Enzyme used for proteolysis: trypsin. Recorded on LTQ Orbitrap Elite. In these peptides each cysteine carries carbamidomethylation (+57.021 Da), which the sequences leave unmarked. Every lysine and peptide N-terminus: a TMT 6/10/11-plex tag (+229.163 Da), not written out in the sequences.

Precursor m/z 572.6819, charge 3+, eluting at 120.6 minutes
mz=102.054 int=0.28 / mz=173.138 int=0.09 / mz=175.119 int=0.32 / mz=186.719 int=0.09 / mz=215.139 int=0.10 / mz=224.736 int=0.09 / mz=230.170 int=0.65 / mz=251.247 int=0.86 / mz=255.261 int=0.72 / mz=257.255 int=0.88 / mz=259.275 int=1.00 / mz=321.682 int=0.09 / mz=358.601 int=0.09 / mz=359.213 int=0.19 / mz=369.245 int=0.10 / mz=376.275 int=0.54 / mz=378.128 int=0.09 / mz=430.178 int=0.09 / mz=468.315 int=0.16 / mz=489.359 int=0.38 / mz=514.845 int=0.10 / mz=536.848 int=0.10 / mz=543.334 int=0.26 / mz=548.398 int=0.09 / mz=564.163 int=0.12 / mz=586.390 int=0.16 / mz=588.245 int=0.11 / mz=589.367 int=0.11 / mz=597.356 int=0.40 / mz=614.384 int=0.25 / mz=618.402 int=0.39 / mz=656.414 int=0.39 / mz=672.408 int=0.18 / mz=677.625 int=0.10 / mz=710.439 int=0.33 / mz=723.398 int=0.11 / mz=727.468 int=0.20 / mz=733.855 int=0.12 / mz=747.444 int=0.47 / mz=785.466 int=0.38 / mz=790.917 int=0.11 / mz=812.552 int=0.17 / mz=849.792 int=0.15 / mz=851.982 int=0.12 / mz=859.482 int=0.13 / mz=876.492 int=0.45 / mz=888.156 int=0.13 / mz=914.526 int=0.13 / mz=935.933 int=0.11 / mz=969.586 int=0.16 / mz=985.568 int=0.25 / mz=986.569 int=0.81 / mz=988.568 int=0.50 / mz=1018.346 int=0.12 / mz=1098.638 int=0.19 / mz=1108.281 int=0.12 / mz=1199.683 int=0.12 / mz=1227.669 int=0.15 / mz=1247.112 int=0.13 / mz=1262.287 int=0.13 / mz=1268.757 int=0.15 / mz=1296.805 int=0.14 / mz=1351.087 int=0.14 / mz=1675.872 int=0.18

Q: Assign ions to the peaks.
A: y1 (376.275), y2 (489.359), y3 (618.402), y4 (747.444), y5 (876.492), b3 (614.384), b4 (727.468), b6 (969.586), b7 (1098.638), b8 (1227.669), b2-NH3 (468.315), b3-NH3 (597.356), b4-NH3 (710.439), a3 (586.390), a8 (1199.683), Imm-E (102.054), whole tag (230.170)

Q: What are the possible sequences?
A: RVEILEEELK (confidence 0.99)

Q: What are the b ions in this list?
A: b3, b4, b6, b7 and b8.

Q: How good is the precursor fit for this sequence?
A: Taking 572.6818 as the calculated m/z, the error equals +0.2 ppm.

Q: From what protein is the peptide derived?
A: DUF4795 domain-containing protein (MGAL_10B048926, A0A8B6G5Q9), residues 145 to 154.

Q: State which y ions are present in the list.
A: y1, y2, y3, y4 and y5.